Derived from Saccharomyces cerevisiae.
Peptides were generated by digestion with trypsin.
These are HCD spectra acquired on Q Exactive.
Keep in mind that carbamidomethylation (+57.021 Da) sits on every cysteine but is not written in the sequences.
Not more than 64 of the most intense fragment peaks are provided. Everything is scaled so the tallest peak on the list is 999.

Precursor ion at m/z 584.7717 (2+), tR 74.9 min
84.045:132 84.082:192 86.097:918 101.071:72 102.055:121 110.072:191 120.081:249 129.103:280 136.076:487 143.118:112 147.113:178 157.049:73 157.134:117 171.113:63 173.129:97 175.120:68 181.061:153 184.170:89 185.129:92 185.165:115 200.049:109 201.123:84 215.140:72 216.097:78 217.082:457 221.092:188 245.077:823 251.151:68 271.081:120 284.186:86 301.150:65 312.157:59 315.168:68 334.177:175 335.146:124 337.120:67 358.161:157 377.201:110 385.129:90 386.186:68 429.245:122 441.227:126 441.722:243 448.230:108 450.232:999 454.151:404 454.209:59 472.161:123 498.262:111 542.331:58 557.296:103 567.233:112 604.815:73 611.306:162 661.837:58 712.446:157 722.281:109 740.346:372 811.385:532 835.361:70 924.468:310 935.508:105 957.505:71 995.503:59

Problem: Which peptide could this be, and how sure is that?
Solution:
  DELAESFTEK | almost certain

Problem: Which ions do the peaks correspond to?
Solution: 84.045 (immonium E-H2O); 84.082 (immonium K-NH3); 86.097 (immonium L/I); 102.055 (immonium E); 120.081 (immonium F); 129.103 (y1-H2O); 147.113 (y1); 217.082 (a2); 245.077 (b2); 358.161 (b3); 377.201 (y3); 611.306 (y5); 740.346 (y6); 811.385 (y7); 924.468 (y8)